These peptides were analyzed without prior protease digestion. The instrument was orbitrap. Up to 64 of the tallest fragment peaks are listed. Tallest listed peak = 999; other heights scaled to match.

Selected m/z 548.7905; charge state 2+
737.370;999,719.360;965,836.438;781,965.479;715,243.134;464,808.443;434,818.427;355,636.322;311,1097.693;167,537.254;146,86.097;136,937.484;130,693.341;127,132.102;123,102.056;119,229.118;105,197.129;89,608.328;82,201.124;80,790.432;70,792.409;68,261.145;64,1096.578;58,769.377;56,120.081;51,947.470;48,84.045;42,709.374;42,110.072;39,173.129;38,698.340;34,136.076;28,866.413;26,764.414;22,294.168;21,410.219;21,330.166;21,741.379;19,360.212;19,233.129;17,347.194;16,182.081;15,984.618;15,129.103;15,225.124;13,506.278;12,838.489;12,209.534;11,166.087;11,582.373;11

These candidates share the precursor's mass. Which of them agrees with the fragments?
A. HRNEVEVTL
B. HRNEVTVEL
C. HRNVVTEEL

Option B.

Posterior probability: 99%
Explained peaks: b6 = 737.370; b6-H2O = 719.360; b7 = 836.438; b8 = 965.479; y2-H2O = 243.134; a7 = 808.443; b7-H2O = 818.427; b5 = 636.322; b4 = 537.254; Imm-L/I = 86.097; a8 = 937.484; y1 = 132.102; Imm-E = 102.056; internal-EV = 229.118; a5 = 608.328; internal-VT = 201.124; y2 = 261.145; prec = 1096.578; b8-H2O = 947.470; Imm-E-H2O = 84.045; a6 = 709.374; Imm-H = 110.072; internal-VT-CO = 173.129; b2 = 294.168; internal-EVT = 330.166; y3 = 360.212